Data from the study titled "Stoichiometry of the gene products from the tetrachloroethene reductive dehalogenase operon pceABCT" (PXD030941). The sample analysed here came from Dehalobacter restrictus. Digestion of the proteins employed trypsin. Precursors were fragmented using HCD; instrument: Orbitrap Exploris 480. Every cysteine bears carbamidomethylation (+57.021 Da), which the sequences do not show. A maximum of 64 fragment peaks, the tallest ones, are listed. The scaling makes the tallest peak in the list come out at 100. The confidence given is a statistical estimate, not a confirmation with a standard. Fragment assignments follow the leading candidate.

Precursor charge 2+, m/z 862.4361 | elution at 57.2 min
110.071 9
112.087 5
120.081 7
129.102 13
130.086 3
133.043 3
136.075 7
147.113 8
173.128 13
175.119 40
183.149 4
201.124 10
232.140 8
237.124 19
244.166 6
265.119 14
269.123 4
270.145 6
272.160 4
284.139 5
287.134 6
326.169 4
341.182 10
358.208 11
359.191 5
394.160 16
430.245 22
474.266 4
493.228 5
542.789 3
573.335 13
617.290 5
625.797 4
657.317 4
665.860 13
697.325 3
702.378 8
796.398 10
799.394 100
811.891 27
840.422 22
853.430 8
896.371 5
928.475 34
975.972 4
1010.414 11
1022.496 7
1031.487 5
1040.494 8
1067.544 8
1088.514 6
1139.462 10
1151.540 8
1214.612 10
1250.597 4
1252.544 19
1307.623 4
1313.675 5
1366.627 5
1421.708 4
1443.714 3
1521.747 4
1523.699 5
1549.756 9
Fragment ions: 175.119: y1; 928.475: y8; 237.124: a2; 394.160: b3; 265.119: b2; 573.335: y5; 665.860: y11(2+); 796.398: b6; 1214.612: y10-17; 1549.756: b13; 853.430: parent-18(2+); 1151.540: b9; 1067.544: y9-17; 702.378: y6; 120.081: immonium F; 1022.496: b8; 136.075: immonium Y; 287.134: y2-17; 1313.675: y11-17; 617.290: b10-17(2+); 112.087: immonium R-17; 493.228: b4; 1307.623: b11; 1250.597: b10; 625.797: b10(2+); 1521.747: a13; 474.266: y4; 542.789: y9(2+)
Match: TYEVFRPEEVGLER - 99%
Mods: none
Formula: C77H118N20O25
Theoretical neutral mass: 1722.8577 Da
Intensity explained: 42%
Bond coverage: 10 of 13
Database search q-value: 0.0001
Protein: Homocitrate synthase (nifV, A0A857DKU3)
Organism: Dehalobacter restrictus
Precursor neutral mass: 1722.858 Da
Probably mixed in: TVSAILENYQEEDGR, charge 2, m/z 862.41; its peaks: 201.124: b2; 232.140: y2; 359.191: b4; 896.371: y7; 1010.414: y8; 1139.462: y9; 1252.544: y10; 1523.699: y13